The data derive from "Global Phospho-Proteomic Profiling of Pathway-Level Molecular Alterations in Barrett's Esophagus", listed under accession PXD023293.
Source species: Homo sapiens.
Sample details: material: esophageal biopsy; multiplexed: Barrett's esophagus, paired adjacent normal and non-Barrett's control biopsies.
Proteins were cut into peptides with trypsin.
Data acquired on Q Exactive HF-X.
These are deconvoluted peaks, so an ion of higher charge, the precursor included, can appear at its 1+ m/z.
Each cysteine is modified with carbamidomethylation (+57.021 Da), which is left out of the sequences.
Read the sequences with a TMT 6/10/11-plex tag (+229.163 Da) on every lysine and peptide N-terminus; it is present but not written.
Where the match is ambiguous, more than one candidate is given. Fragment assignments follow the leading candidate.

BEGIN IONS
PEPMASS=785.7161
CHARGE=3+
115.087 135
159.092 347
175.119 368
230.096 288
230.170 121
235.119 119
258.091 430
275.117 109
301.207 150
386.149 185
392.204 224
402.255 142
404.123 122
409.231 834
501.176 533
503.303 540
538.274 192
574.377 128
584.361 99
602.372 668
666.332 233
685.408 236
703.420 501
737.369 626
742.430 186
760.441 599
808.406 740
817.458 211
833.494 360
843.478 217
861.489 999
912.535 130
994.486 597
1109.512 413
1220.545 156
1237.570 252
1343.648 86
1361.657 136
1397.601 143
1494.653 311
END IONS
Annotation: 175.119 y1, 409.231 y3, 538.274 y4, 666.332 y5, 737.369 y6, 808.406 y7, 994.486 y8, 1109.512 y9, 1237.570 y10, 1397.601 y11, 1494.653 y12, 301.207 b1, 402.255 b2, 503.303 b3, 602.372 b4, 703.420 b5, 760.441 b6, 861.489 b7, 1361.657 b11, 392.204 y3-NH3, 1220.545 y10-NH3, 584.361 b4-H2O, 685.408 b5-H2O, 742.430 b6-H2O, 843.478 b7-H2O, 1343.648 b11-H2O, 574.377 a4, 833.494 a7, 230.096 int(PC-CO), 235.119 int(PH), 258.091 int(PC), 386.149 int(PCQ), 404.123 int(CQD), 501.176 int(PCQD), 159.092 imm W, 230.170 intact tag
Likeliest peptide: ATTVTGTPCQDWAAQEPHR
Match probability: 0.99
Runners-up: none close
Calculated monoisotopic mass: 2354.1276 Da; Precursor mass error: -0.5 ppm; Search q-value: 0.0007; From protein: Plasminogen (PLG, P00747); Precursor neutral mass: 2354.126 Da